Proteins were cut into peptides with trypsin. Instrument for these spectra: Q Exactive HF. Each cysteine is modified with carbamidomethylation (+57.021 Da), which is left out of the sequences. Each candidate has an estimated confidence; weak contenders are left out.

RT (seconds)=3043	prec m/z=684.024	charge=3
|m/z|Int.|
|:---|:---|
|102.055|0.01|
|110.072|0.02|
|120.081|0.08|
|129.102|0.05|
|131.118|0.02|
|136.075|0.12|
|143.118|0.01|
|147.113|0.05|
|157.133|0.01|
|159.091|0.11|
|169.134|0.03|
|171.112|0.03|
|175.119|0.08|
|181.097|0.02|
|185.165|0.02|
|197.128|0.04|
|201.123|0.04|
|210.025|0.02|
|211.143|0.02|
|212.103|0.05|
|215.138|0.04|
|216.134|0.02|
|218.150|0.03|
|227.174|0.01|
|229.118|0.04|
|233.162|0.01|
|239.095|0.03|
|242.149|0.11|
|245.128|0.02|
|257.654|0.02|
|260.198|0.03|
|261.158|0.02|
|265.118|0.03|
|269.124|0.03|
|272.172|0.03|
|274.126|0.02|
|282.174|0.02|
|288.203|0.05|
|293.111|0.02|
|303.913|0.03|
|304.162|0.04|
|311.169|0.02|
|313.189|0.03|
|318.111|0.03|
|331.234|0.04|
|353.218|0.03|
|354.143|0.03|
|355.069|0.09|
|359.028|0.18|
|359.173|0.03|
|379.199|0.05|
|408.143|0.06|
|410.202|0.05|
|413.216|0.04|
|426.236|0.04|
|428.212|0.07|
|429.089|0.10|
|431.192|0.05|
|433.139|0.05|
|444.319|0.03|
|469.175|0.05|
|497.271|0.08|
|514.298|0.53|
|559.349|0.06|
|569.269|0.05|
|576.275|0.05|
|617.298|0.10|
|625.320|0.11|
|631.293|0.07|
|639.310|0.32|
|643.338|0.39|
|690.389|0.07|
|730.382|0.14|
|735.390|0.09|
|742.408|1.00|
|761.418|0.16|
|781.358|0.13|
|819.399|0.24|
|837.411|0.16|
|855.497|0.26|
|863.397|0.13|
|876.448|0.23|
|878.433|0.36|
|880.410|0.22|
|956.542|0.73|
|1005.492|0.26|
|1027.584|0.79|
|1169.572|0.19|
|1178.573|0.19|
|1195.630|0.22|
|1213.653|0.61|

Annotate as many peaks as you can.
102.055 -> imm E | 159.091 -> imm W | 175.119 -> y1 | 197.128 -> internal TL-H2O | 201.123 -> internal VE-CO | 211.143 -> internal PL | 212.103 -> internal PN | 215.138 -> internal TL | 229.118 -> internal VE | 242.149 -> b2 | 257.654 -> y4(2+) | 304.162 -> y2 | 313.189 -> b3 | 359.173 -> internal TWA | 410.202 -> b4-H2O | 428.212 -> b4 | 497.271 -> y4-NH3 | 514.298 -> y4 | 625.320 -> y5-H2O | 639.310 -> b6 | 643.338 -> y5 | 742.408 -> y6 | 819.399 -> b8-H2O | 837.411 -> b8 | 855.497 -> y7 | 956.542 -> y8 | 1005.492 -> b9-H2O | 1027.584 -> y9 | 1195.630 -> y10-H2O | 1213.653 -> y10

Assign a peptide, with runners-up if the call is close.
LQADPNPTWATLVEPLER [99%]

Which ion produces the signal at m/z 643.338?
At m/z 643.338 the ion is y5, which denotes the last 5 residues (EPLER), charge 1+.

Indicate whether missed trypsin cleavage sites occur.
No site was missed.

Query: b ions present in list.
b2, b3, b4, b6 and b8.